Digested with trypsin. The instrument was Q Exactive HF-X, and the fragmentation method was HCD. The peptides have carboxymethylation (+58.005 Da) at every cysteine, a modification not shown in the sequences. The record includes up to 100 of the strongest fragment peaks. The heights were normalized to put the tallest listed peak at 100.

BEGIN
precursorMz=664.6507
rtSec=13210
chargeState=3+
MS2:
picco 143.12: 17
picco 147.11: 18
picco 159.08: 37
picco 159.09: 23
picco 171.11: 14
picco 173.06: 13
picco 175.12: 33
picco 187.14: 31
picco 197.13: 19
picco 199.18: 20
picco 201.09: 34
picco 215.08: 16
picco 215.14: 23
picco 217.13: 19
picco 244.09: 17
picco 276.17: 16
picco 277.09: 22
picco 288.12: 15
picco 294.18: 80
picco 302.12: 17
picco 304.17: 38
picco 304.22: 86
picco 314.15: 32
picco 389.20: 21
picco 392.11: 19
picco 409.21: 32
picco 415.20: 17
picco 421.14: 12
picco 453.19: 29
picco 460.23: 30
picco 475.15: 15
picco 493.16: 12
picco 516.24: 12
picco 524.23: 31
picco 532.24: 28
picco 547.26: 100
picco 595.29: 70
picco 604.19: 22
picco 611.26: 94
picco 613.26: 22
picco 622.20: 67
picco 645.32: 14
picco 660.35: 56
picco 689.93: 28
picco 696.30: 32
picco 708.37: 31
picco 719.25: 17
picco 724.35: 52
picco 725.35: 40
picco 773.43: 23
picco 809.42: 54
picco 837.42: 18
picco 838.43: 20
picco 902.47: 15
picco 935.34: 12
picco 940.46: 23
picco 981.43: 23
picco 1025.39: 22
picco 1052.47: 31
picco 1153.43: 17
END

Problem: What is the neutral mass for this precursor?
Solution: 1990.930 Da, where the mass equals 3 times (m/z − 1.00728).

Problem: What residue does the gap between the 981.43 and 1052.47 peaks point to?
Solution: The residue mass of alanine (A) is 71.04, which matches the gap of 71.04.

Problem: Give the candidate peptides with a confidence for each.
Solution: {"KFCTTGIDGAMTIWDFK": 0.90}

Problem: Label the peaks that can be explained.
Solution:
- y1, 147.11
- y2, 294.18
- y3, 409.21
- y4, 595.29
- y5, 708.37
- y6, 809.42
- y7, 940.46
- b2, 276.17
- b6, 696.30
- b9, 981.43
- b10, 1052.47
- int(DGA), 244.09
- int(IWD), 415.20
- int(CTTG), 421.14
- int(TIWD), 516.24
- immonium W, 159.09

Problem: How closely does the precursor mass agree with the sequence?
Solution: m/z (calc) = 664.6462; error = +6.7 ppm.

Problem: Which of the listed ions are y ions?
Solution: y1, y2, y3, y4, y5, y6 and y7.